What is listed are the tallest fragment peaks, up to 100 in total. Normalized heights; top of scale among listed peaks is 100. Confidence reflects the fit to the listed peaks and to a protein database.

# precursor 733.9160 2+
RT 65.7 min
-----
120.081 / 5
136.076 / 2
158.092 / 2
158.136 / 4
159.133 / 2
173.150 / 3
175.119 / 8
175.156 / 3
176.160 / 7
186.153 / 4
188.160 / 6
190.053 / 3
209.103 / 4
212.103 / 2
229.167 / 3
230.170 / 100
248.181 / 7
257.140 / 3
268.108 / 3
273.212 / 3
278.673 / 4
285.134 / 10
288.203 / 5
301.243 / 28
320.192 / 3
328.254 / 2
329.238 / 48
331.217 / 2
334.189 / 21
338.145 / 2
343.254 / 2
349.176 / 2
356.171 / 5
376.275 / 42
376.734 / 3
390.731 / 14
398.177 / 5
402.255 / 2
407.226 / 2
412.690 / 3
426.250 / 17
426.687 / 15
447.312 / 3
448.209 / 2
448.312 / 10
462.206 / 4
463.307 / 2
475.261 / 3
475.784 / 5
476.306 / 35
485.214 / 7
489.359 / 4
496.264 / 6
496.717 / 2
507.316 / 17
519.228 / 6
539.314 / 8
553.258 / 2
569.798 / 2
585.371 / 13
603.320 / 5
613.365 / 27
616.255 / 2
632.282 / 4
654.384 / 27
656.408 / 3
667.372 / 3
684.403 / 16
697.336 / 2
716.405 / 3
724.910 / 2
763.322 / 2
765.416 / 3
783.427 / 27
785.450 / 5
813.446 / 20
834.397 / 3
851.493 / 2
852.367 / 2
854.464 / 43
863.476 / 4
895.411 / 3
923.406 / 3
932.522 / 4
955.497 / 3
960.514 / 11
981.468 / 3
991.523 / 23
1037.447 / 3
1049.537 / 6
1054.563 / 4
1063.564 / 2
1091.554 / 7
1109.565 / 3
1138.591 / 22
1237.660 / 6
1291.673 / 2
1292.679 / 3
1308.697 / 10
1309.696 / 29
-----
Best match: (tmt)-VFHAEFMK(tmt) (prob. 99%)
Mods: a TMT 6/10/11-plex tag on the N-terminus and a TMT 6/10/11-plex tag on K8; Monoisotopic mass: 1465.8157 Da; Source protein: alanine transaminase (Alat, Q9VYD9); Organism: Drosophila melanogaster; Measured neutral mass: 1465.817 Da
Fragment matches:
120.081 imm F
209.103 internal HA
230.170 whole tag
257.140 internal FH-CO
285.134 internal FH
301.243 a1
329.238 b1
338.145 internal HAE
356.171 internal FHA
376.275 y1
407.226 b5^2
448.312 a2
476.306 b2
485.214 internal FHAE
496.264 y6^2
507.316 y2
569.798 y7^2
585.371 a3
613.365 b3
654.384 y3
656.408 a4
684.403 b4
724.910 p-H2O^2
765.416 y4-H2O
783.427 y4
785.450 a5
813.446 b5
854.464 y5
932.522 a6
960.514 b6
991.523 y6
1063.564 a7
1091.554 b7
1138.591 y7

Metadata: The sample is from Drosophila melanogaster. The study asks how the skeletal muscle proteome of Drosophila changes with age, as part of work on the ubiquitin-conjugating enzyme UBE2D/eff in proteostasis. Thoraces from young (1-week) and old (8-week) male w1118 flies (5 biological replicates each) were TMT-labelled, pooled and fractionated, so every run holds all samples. Experimental condition: run type: fraction series; strain: w1118; material: thorax (skeletal muscle), male; mixed conditions: age 1 week and 8 weeks; fraction: 7. For digestion, trypsin was used. The peptide ions were fragmented by HCD; the mass spectrometer was Orbitrap Fusion.